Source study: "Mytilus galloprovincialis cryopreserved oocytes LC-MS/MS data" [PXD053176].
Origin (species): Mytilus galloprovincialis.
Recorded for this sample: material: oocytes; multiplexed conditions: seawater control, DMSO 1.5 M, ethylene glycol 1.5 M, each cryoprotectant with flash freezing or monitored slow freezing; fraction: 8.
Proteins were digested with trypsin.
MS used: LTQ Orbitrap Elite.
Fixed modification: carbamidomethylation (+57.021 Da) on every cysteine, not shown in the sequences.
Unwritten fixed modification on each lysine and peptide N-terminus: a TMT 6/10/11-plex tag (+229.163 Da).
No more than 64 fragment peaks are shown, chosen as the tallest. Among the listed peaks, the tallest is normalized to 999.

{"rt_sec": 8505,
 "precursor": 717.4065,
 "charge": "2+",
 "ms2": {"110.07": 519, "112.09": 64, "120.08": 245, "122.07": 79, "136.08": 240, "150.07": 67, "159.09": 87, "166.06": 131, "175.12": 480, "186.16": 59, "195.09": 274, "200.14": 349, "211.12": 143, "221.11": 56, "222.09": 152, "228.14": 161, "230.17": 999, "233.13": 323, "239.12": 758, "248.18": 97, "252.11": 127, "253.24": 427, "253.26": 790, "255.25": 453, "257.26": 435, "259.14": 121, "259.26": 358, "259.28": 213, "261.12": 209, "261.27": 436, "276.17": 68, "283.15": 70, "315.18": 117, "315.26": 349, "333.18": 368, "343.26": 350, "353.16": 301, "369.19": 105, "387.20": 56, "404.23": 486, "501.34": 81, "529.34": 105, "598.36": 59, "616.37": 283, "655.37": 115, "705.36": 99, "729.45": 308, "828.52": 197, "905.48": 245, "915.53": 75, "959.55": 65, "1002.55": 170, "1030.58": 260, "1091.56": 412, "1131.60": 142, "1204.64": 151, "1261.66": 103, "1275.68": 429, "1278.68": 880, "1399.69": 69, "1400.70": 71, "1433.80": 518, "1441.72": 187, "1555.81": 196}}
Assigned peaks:
imm(R-NH3) 112.09
imm(W) 159.09
y1 175.12
intact tag 230.17
y2-NH3 259.14
y2 276.17
a1 315.26
b1 343.26
y3-NH3 387.20
y3 404.23
a2 501.34
b2 529.34
b3-H2O 598.36
b3 616.37
y6 705.36
b4 729.45
b5 828.52
y8 905.48
b7 1030.58
y9 1091.56
precursor 1433.80
Plausible peptides:
1. LWSLVSDQTR (prob. 99%)
Monoisotopic mass: 1432.7877 Da
Precursor error: +7.5 ppm
Bonds covered: 8 of 9
Protein match: Large ribosomal subunit protein uL15 (MGAL_10B055204, A0A8B6G5G8)
Protein positions: 78-87
Organism: Mytilus galloprovincialis